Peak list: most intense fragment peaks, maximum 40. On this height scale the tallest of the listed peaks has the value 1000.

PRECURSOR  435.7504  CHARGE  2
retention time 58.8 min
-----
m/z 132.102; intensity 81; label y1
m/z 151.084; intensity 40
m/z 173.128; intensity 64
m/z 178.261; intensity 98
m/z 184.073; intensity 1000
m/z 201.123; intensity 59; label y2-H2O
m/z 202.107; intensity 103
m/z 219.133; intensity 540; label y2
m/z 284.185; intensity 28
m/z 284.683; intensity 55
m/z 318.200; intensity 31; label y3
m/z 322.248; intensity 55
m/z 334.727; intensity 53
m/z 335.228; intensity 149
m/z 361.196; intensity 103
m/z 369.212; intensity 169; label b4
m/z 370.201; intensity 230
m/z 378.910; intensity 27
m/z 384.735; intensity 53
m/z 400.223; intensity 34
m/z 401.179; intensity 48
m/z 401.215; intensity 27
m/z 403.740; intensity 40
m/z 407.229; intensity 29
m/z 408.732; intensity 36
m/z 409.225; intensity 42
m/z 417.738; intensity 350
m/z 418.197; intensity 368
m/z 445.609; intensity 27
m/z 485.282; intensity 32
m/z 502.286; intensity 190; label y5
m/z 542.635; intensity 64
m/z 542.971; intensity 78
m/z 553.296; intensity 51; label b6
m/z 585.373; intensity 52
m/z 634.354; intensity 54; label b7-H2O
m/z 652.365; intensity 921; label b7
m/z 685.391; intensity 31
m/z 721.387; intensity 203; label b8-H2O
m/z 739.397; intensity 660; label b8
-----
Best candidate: LPASPSVSL (99%)
Elemental formula: C39H67N9O13
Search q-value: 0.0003
Source protein: Ectoderm-neural cortex protein 1 (ENC1, O14682)
Measured neutral mass: 869.486 Da

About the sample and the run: Sample species: Homo sapiens. Conditions of this sample: material: brain tumor tissue; clinical group: medulloblastoma; extract: HLA class I immunoprecipitation (W6/32). The spectra come from peptides that were not subjected to protease digestion. Instrument used: Orbitrap Fusion Lumos. Fragmentation used: CID.